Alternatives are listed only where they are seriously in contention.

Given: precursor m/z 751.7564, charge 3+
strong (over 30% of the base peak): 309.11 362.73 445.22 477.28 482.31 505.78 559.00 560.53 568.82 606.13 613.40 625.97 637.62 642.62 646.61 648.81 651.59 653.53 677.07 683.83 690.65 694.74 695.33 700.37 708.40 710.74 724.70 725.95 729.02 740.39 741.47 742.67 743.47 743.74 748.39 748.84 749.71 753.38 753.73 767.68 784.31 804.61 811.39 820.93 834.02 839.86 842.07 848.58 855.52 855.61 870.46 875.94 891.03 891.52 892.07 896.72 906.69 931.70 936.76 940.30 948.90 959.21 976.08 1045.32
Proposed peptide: GNMGLAMKLQNLQLQPGKAKL, fairly high, 90%
PTMs: none | Formula: C98H173N29O27S2 | Calculated mass: 2252.2497 Da | Mass error: -1.0 ppm | Share of listed intensity explained: 18% | Cleavages seen: 8 of 20 | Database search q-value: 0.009 | Protein's organism: Mus musculus | Residues whose order the peaks leave open: G1-N2, G4-L5, M7-K8, L9-Q13, P16-L21
Annotation:
613.40	y6
891.03	y16^2
725.95	y13^2
700.37	b13^2
694.74	y19^3
741.47	y7
855.52	y15^2
748.39	b14-NH3^2
820.93	b15^2
976.08	y18^2

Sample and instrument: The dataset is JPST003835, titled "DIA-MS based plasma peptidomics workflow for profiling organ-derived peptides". The sample material stems from Mus musculus. Sample conditions: material: liver; extract: endogenous peptide extract. A protease was not used on the sample before the peptides were measured. Analysis was carried out on timsTOF HT.